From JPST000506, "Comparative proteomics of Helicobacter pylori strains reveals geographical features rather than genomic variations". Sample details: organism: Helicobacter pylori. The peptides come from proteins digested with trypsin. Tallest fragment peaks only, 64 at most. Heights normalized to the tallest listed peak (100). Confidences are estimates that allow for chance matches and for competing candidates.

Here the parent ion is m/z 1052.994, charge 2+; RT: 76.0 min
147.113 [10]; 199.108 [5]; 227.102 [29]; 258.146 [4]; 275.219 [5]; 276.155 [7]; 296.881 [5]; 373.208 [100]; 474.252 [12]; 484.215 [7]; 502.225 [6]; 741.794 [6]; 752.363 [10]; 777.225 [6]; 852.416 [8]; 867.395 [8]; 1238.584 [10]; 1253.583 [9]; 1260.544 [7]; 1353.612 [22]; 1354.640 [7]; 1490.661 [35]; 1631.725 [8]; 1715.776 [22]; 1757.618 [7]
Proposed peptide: ANSQTIHDGSIETNYTPEK
Probability: 99%
Modified residues: none | Molecular formula: C88H137N25O35 | Cleavages seen: 10 of 18 | Organism: Helicobacter pylori | Neutral mass: 2103.973 Da
Peak annotations: 147.11 y1, 276.16 y2, 373.21 y3, 474.25 y4, 852.42 y7, 1238.58 y11, 1353.61 y12, 1490.66 y13, 502.23 b5, 752.36 b7, 867.40 b8, 1253.58 b12, 1354.64 b13, 1631.73 b15, 258.15 y2-H2O, 484.22 b5-H2O, 199.11 internal TP, 227.10 internal PE